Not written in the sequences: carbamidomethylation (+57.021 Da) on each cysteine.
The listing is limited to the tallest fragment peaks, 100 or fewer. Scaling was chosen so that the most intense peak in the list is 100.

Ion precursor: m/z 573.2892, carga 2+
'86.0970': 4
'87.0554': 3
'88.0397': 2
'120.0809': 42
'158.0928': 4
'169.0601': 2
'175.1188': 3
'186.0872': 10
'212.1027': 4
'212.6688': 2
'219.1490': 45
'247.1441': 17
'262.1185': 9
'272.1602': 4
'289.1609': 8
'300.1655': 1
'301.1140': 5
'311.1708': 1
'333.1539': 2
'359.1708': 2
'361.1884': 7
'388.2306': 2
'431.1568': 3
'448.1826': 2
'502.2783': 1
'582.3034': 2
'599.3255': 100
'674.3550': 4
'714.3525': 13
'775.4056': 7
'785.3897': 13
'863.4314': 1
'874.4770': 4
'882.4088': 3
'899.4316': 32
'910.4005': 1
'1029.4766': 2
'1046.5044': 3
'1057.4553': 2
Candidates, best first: {"VFNADPNVGGR": "secure"}
PTMs: none; Matched intensity: 90%; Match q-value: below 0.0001; Measured neutral mass: 1144.564 Da
Matched peaks:
87.0554 → Imm-N
88.0397 → Imm-D
120.0809 → Imm-F
158.0928 → y1-NH3
175.1188 → y1
186.0872 → NA internal
212.1027 → PN internal
219.1490 → a2
247.1441 → b2
262.1185 → FN internal
289.1609 → y3
300.1655 → y6²⁺
301.1140 → NAD internal
311.1708 → PNV internal
333.1539 → FNA internal
361.1884 → b3
388.2306 → y4
448.1826 → FNAD internal
502.2783 → y5
582.3034 → y6-NH3
599.3255 → y6
714.3525 → y7
785.3897 → y8
882.4088 → y9-NH3
899.4316 → y9
1029.4766 → y10-NH3
1046.5044 → y10

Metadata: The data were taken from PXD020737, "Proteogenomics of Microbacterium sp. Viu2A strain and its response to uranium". Sample: Microbacterium sp. Sample details: strain: Viu2A. The proteins underwent trypsin digestion. Which instrument? Q Exactive HF.